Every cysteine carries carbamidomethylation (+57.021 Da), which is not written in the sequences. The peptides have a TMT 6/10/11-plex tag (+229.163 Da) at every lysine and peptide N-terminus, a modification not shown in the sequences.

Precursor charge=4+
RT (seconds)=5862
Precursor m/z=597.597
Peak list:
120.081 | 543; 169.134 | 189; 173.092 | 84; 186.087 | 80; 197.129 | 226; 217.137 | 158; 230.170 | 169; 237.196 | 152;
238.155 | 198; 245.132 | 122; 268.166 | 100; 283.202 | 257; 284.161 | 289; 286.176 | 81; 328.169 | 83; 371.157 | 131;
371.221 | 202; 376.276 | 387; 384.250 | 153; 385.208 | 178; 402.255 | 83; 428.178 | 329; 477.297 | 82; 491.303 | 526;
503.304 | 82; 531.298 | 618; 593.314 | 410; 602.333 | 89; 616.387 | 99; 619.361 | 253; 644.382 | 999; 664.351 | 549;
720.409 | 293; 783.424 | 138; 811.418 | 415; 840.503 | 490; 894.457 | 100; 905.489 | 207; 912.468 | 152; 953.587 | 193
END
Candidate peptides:
1. TAEIPVLMLTALGQTQDK, 99%
Elemental formula: C100[13C]8H185N23[15N]2O32S | Theoretical neutral mass: 2386.3547 Da | Intensity explained: 56% | Bonds covered: 10 of 17 | Organism: Synechococcus elongatus | Residues whose order the peaks leave open: T1-A2, P5-V6, M8-L12, G13-Q14
Fragment ions:
  644.382 b4
  531.298 b3
  491.303 y2
  840.503 b6
  376.276 y1
  720.409 y4
  619.361 y3
  197.129 internal PV
  905.489 y6
  953.587 b7
  169.134 internal PV-CO
  230.170 cleaved tag
  217.137 internal LM-CO
  245.132 internal LM
  268.166 internal LTA-H2O
  616.387 a4
  602.333 y3-NH3
  173.092 internal TA
  402.255 b2
  503.304 a3
  286.176 internal LTA
  186.087 internal GQ

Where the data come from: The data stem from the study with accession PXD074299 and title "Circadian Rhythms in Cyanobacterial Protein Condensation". The material is from Synechococcus elongatus PCC 7942 = FACHB-805. The digestion used trypsin. Spectra were recorded on Orbitrap Fusion Lumos using HCD fragmentation.